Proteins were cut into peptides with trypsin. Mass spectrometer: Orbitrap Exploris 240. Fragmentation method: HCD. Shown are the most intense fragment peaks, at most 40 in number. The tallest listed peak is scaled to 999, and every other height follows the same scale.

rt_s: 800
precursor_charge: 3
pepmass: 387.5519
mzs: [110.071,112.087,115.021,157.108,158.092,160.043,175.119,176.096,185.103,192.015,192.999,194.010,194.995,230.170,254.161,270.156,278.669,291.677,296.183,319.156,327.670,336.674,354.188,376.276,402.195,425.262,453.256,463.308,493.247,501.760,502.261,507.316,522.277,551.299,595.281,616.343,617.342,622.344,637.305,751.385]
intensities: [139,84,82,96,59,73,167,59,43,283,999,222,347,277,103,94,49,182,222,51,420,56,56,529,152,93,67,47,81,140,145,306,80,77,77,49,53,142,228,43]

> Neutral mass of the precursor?
1159.634 Da, calculated as (m/z − 1.00728) × 3.

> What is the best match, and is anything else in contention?
RRPEDMK(+229.16)
Probability correct: 0.99

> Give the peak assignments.
112.087 [immonium R-NH3], 157.108 [b2^2], 230.170 [tag ion], 254.161 [y2^2], 270.156 [b4^2], 296.183 [b2-NH3], 319.156 [b5-NH3^2], 327.670 [b5^2], 376.276 [y1], 507.316 [y2], 522.277 [b4-NH3], 622.344 [y3], 637.305 [b5-NH3], 751.385 [y4]